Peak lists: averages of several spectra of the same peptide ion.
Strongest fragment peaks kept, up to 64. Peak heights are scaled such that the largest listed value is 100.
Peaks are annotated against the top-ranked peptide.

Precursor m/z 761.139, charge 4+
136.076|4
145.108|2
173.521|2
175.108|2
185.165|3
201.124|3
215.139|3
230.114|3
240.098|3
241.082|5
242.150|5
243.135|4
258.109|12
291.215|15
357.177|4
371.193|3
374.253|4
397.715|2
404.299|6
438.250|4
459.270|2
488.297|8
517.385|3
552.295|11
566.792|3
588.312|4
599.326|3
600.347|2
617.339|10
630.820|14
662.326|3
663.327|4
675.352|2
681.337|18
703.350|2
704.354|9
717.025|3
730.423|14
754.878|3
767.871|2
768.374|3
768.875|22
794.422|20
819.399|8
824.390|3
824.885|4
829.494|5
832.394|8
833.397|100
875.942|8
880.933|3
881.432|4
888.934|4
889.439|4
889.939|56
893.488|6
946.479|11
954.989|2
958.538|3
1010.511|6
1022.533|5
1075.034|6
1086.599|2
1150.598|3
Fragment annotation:
* 291.215 = y1 +K(itraq4)
* 438.250 = y2 +M(ox)
* 552.295 = y3 +N
* 681.337 = y4 +E
* 794.422 = y5 +I
* 397.715 = y5++
* 893.488 = y6 +V
* 1022.533 = y7 +E
* 1150.598 = y8 +Q
* 703.350 = y22++++
* 459.270 = b3 +(itraq4)-SLN
* 588.312 = b4 +E
* 630.820 = b10++
* 704.354 = b11++ +F
* 768.875 = b12++ +E
* 833.397 = b13++ +E
* 889.939 = b14++ +L
* 946.479 = b15++ +I
* 1010.511 = b16++ +Q
* 1075.034 = b17++ +E
* 374.253 = y2-CH4SO
* 488.297 = y3-CH4SO
* 617.339 = y4-CH4SO
* 663.327 = y4-H2O
* 730.423 = y5-CH4SO
* 829.494 = y6-CH4SO
* 958.538 = y7-CH4SO
* 1086.599 = y8-CH4SO
* 566.792 = y8-H2O++
* 824.390 = b13-H2O++
* 824.885 = b13-NH3++
* 880.933 = b14-H2O++
* 881.432 = b14-NH3++
* 215.139 = int. EL-CO
* 230.114 = int. QE-CO
* 240.098 = int. QE-H2O
* 242.150 = int. IQ
* 243.135 = int. EL
* 258.109 = int. QE
* 357.177 = int. LNE
* 371.193 = int. IQE
* 145.108 = tag ion
Top candidate: (itraq4)-SLNESVSRQDFEELIQEVIENM(ox)K(itraq4)
Conf.: very high
Formula: C124[13C]6H213N33[15N]2O46S; Calculated monoisotopic mass: 3040.5267 Da; Explained intensity: 84%; Bonds covered: 16 of 22; Stretches of unproven order: L2-N3, S5-D10

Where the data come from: The sample was obtained from Plasmodium falciparum. How were the ions fragmented? By HCD.